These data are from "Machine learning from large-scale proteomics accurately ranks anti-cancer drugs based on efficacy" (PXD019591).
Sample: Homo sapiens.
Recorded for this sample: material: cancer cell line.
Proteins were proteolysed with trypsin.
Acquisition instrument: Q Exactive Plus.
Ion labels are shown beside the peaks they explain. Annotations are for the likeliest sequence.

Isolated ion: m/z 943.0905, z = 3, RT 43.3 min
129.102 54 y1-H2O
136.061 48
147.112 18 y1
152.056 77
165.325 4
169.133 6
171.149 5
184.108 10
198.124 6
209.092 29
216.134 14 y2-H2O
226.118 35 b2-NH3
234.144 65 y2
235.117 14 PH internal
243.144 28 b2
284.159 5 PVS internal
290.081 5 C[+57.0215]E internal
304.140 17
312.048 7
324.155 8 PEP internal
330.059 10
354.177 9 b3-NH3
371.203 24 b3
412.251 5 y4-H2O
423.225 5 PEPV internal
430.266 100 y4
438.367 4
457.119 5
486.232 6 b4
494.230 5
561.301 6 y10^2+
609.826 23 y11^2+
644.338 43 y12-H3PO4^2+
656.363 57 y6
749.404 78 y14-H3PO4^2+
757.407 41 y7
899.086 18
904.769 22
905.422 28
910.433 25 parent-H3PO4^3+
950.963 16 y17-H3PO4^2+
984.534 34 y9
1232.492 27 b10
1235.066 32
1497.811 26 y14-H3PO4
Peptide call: NKQDDDLNC[+57.0215]EPLS[+79.9663]PHNITPEPVSK [99%]
Modified residues: carbamidomethylation on C9 and phosphorylation on S13
Calculated mass: 2826.2532 Da
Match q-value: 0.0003
From protein: Activating transcription factor 7-interacting protein 1 (ATF7IP, Q6VMQ6)
Location: 101-124
Measured neutral mass: 2826.250 Da
Order taken from the database: N1-K2, D5-E10, P11-S13, N16-I17, P19-E20, P21-V22